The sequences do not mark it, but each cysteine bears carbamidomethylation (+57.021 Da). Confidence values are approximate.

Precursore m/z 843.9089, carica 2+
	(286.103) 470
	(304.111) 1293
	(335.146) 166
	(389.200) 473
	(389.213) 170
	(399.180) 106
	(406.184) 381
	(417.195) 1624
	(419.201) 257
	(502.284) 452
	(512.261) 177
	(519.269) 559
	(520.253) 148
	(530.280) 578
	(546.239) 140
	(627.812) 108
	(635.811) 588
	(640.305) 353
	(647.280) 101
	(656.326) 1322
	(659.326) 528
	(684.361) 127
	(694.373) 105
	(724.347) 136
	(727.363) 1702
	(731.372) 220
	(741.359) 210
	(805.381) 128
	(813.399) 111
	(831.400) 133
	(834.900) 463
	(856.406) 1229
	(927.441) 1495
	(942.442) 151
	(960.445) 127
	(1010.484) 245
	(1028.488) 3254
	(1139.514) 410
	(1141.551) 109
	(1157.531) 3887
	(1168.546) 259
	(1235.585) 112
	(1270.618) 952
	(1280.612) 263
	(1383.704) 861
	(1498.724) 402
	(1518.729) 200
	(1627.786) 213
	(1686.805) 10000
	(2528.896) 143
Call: STDLIETAEAHLACR (0.99)
Elemental formula: C69H115N21O26S; Order not fixed by the main ion series: S1-T2, C14-R15
Interpreted peaks: 335.146 [y2]; 406.184 [y3]; 519.269 [y4]; 656.326 [y5]; 727.363 [y6]; 856.406 [y7]; 927.441 [y8]; 1028.488 [y9]; 1157.531 [y10]; 1270.618 [y11]; 635.811 [y11++]; 1383.704 [y12]; 1498.724 [y13]; 304.111 [b3]; 417.195 [b4]; 530.280 [b5]; 659.326 [b6]; 831.400 [b8]; 960.445 [b9]; 1168.546 [b11]; 1010.484 [y9-H2O]; 1139.514 [y10-H2O]; 741.359 [y13-NH3++]; 286.103 [b3-H2O]; 813.399 [b8-H2O]; 942.442 [b9-H2O]; 389.200 [a4]; 502.284 [a5]; 834.900 [prec-H2O++]; 1686.805 [prec]

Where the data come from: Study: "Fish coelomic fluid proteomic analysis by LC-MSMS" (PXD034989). Digestion protease: trypsin. Instrument used: timsTOF Pro.